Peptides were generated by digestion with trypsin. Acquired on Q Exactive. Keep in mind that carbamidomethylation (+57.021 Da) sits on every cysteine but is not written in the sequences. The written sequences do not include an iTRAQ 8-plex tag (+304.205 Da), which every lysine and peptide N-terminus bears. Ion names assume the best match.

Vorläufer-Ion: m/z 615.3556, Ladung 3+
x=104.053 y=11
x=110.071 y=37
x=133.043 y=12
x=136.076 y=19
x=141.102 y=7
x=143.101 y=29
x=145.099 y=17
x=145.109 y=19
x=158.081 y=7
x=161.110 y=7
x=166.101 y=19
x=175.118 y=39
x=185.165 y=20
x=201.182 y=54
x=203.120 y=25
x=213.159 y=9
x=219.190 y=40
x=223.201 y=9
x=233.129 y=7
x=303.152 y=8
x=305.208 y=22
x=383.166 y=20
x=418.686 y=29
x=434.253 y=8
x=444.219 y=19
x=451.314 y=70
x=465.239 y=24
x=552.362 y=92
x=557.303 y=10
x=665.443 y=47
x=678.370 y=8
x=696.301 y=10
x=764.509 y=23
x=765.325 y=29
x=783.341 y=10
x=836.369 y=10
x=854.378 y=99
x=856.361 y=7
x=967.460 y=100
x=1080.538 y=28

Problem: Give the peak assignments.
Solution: 133.043 [C(cam) immonium], 185.165 [internal IV-28], 213.159 [internal IV], 305.208 [whole tag], 451.314 [y1], 465.239 [b1], 552.362 [y2], 665.443 [y3], 696.301 [b3], 764.509 [y4], 765.325 [b4-18], 783.341 [b4], 836.369 [b5-18], 854.378 [b5], 967.460 [b6], 1080.538 [b7]

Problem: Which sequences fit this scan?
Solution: CCASAIIVLTK [confident, 99%]

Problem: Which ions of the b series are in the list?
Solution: b1, b3, b4, b5, b6 and b7.

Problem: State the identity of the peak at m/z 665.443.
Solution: m/z 665.443, ion y3, the last 3 residues (LTK), charge 1+.

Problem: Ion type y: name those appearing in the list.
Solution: y1, y2, y3 and y4.